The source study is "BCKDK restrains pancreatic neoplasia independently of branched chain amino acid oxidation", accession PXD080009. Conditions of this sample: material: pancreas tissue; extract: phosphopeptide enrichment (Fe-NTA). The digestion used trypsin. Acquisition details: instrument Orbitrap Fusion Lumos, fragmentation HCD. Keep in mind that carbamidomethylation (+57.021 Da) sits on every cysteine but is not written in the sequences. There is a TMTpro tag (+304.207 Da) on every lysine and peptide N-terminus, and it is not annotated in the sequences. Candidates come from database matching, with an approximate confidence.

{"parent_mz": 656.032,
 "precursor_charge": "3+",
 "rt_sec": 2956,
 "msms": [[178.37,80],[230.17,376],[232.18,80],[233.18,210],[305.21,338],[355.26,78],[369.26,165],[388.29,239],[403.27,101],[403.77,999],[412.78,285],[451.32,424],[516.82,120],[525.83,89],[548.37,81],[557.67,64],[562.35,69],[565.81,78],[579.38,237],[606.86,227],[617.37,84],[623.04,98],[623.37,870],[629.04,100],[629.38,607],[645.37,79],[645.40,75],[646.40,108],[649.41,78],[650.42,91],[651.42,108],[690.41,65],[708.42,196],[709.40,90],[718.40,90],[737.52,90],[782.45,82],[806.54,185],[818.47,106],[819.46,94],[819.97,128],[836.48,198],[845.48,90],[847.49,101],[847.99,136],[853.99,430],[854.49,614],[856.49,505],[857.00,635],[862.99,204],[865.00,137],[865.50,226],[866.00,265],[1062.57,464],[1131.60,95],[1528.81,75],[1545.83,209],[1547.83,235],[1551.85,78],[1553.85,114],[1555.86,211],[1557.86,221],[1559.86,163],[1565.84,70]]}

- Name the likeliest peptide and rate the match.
  KS(+79.97)PEQEQK, confident

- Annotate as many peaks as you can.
  403.77 -> b2-H3PO4^2+ | 623.37 -> prec-H3PO4^3+ | 1062.57 -> y6 | 451.32 -> y1 | 305.21 -> intact tag | 579.38 -> y2 | 836.48 -> y4 | 708.42 -> y3 | 806.54 -> b2-H3PO4 | 369.26 -> b1^2+ | 516.82 -> b4-H3PO4^2+ | 818.47 -> y4-H2O | 1131.60 -> y7-H3PO4 | 819.46 -> y4-NH3 | 709.40 -> b7-H3PO4^2+ | 737.52 -> b1 | 645.37 -> b6-H3PO4^2+ | 565.81 -> b4^2+ | 562.35 -> y2-NH3 | 690.41 -> y3-H2O

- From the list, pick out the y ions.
  y1, y2, y3, y4 and y6.